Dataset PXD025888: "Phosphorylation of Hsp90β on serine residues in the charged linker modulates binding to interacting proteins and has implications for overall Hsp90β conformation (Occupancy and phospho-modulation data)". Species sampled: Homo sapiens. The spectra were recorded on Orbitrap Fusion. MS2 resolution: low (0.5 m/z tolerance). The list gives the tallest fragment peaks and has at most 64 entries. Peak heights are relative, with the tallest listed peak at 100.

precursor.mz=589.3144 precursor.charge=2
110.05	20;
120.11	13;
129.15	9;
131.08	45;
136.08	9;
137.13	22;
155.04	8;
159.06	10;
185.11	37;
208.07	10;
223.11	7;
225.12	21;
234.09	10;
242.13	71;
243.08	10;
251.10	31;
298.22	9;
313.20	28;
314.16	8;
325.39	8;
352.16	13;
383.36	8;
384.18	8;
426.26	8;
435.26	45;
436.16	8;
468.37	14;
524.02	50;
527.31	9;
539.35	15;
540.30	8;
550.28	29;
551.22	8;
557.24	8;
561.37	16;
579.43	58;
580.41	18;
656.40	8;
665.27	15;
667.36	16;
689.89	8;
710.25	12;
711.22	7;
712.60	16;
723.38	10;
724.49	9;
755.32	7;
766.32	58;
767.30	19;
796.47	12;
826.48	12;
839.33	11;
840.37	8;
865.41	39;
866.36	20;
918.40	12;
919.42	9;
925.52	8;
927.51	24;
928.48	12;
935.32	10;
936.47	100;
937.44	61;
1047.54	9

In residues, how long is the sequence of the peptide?
The peptide has 10 residues.

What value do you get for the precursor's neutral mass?
1176.614 Da, the result of (m/z minus 1.00728) times 2.

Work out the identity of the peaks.
  936.47 y8
  242.13 b2
  937.44 y8 M+1
  766.32 y6
  435.26 y3
  865.41 y7
  185.11 y1
  550.28 y4
  313.20 b3
  225.12 b2-NH3
  110.05 imm. H
  866.36 y7 M+1
  767.30 y6 M+1
  665.27 y5
  918.40 y8-H2O
  298.22 y2
  1047.54 y9-NH3
  384.18 a4 or y6 2+
  551.22 y4 M+1
  436.16 y3 M+1

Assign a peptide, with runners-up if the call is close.
#1 LQAVTDDHIR(+10) (very high, 99%)

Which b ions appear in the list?
b2 and b3.

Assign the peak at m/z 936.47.
The signal at m/z 936.47 is annotated y8: the last 8 residues (AVTDDHIR), charge 1+.

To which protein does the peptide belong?
Flavin reductase (NADPH) (BLVRB, P30043), residues 125 to 134.

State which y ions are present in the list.
y1, y2, y3, y4, y5, y6, y7 and y8.